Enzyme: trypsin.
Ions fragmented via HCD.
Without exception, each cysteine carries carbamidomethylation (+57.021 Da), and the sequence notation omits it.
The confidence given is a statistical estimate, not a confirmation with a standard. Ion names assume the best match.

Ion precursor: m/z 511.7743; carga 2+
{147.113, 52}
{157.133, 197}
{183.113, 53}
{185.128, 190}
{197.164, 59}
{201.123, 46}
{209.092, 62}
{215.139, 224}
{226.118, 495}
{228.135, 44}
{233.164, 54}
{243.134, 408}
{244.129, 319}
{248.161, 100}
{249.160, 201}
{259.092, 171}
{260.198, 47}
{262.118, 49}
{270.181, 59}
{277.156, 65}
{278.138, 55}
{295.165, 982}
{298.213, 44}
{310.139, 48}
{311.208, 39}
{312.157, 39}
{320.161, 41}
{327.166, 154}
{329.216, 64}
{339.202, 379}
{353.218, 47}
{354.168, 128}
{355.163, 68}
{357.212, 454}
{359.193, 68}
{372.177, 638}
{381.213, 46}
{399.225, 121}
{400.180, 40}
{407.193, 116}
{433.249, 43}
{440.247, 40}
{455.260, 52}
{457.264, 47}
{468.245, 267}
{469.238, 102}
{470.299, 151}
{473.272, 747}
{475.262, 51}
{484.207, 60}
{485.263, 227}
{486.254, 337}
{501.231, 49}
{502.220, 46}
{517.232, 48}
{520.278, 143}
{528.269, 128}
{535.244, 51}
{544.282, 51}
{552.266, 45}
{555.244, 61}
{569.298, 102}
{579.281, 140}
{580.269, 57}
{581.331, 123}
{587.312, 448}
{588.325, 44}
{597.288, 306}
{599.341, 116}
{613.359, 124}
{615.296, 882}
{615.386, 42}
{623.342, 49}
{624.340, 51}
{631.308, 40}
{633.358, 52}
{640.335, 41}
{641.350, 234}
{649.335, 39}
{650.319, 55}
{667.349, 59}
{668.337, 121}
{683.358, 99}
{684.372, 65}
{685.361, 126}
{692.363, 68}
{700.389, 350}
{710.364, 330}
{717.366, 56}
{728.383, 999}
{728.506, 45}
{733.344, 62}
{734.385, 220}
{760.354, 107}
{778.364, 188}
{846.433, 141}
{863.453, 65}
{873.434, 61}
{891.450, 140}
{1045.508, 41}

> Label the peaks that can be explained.
b2-H2O = 226.118, b2 = 244.129, y2-H2O = 277.156, y2 = 295.165, a3 = 329.216, b3-H2O = 339.202, int. IEE-H2O = 354.168, b3 = 357.212, int. IEE = 372.177, b4-H2O = 468.245, int. IEEL = 485.263, b4 = 486.254, int. EELY = 535.244, b5-H2O = 597.288, b5 = 615.296, a6 = 700.389, b6-H2O = 710.364, b6 = 728.383, a7 = 863.453, b7-H2O = 873.434, b7 = 891.450

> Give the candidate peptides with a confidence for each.
* DKIEELYL, probability 0.99

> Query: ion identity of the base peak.
Peak m/z 728.383 -> b6: the first 6 residues (DKIEEL), charge 1+.

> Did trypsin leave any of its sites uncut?
Cleavage did not occur after K2; the total is 1.

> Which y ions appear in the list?
y2.